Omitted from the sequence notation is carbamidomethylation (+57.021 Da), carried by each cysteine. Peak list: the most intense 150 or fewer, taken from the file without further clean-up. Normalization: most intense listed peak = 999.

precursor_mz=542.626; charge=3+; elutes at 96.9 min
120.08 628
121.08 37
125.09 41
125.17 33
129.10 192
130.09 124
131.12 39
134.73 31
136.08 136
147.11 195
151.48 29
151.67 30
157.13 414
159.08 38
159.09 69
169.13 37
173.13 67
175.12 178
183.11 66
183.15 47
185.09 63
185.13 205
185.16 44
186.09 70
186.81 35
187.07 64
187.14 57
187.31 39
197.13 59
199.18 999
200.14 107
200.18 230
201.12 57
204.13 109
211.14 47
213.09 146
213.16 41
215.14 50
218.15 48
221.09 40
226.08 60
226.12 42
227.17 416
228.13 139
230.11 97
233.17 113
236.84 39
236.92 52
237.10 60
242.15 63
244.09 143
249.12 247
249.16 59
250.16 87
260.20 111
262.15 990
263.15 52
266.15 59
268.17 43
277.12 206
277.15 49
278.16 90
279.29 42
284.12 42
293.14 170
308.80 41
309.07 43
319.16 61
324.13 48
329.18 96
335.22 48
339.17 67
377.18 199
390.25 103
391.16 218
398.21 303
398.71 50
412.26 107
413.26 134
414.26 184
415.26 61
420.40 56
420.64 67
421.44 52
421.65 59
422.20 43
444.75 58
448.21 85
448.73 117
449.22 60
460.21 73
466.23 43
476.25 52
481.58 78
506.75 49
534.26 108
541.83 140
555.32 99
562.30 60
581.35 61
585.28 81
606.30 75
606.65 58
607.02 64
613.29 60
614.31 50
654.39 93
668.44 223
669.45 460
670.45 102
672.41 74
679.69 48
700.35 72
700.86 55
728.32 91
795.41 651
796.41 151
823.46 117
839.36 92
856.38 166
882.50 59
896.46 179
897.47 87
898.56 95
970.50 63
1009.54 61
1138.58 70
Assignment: ILFENLTPLHAN[Deamidated]SR
Confidence: confident, 99%
Chemical formula: C73H116N20O22 | Calculated mass: 1624.8573 Da | Matched intensity: 42% | Backbone bonds with an ion: 10 of 13 | Neutral mass: 1624.856 Da | Residues the ladder does not order: F3-E4, P8-L9
Assigned peaks: 120.08: F immonium, 121.08: F immonium iso1, 175.12: y1, 199.18: a2, 200.18: a2 iso1, 227.17: b2, 262.15: y2, 263.15: y2 iso1, 293.14: y5²⁺, 324.13: internal HAN[Deamidated], 329.18: internal NLT, 377.18: y3, 391.16: internal FEN, 398.21: y7²⁺, 398.71: y7²⁺ iso1, 448.21: y4, 448.73: y8²⁺, 534.26: internal PLHAN[Deamidated], 562.30: y10²⁺, 585.28: y5, 700.35: y12²⁺, 795.41: y7, 796.41: y7 iso1, 896.46: y8, 897.47: y8 iso1, 1009.54: y9

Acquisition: The digest was prepared with trypsin. Instrument used: Q Exactive. Fragmentation used: HCD.